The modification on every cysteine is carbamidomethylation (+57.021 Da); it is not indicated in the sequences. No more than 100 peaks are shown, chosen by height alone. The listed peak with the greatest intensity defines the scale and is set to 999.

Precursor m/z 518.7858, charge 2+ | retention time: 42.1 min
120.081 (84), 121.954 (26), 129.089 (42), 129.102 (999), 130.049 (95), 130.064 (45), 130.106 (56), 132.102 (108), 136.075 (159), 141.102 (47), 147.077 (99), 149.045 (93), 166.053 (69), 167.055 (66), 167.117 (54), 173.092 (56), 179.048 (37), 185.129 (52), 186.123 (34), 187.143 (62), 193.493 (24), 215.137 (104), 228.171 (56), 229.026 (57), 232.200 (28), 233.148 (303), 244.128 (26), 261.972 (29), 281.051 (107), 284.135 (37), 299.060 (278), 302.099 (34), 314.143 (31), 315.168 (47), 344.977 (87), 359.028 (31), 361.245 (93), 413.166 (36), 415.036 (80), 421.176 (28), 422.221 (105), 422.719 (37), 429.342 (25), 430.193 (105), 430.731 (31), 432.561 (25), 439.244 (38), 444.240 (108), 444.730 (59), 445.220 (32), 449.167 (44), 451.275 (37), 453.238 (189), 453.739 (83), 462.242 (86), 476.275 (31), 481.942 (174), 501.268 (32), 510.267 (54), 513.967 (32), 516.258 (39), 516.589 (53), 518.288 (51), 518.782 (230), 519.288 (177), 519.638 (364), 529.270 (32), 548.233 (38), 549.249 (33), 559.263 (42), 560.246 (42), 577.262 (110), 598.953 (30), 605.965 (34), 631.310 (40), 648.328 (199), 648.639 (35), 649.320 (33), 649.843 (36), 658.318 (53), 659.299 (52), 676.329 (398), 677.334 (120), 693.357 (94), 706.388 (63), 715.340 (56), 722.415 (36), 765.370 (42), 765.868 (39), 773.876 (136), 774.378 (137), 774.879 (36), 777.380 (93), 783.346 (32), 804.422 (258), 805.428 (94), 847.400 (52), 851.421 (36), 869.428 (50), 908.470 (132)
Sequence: KGEDFVKTL
Confidence: 99%
Also possible: none found
PTMs: none | Molecular formula: C47H77N11O15 | Theoretical neutral mass: 1035.5601 Da | Protein's organism: Homo sapiens | Order not shown by the fragments: none
Fragment matches: 120.081 is imm F | 132.102 is y1 | 186.123 is b2 | 215.137 is y2-H2O | 233.148 is y2 | 302.099 is internal GED | 315.168 is b3 | 361.245 is y3 | 413.166 is b4-NH3 | 430.193 is b4 | 444.240 is b8-H2O++ | 444.730 is b8-NH3++ | 449.167 is internal GEDF | 453.238 is b8++ | 453.739 is b8++ isotope | 510.267 is p-NH3++ | 577.262 is b5 | 658.318 is b6-H2O | 659.299 is b6-NH3 | 676.329 is b6 | 677.334 is b6 isotope | 722.415 is y6 | 804.422 is b7 | 805.428 is b7 isotope | 908.470 is y8

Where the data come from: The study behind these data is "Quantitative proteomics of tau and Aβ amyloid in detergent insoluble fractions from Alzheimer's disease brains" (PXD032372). Derived from Homo sapiens. Conditions of this sample: material: frontal cortex; clinical group: Alzheimer's disease. Digest: Lys-N. Instrument used: Orbitrap Eclipse. Fragmentation used: HCD.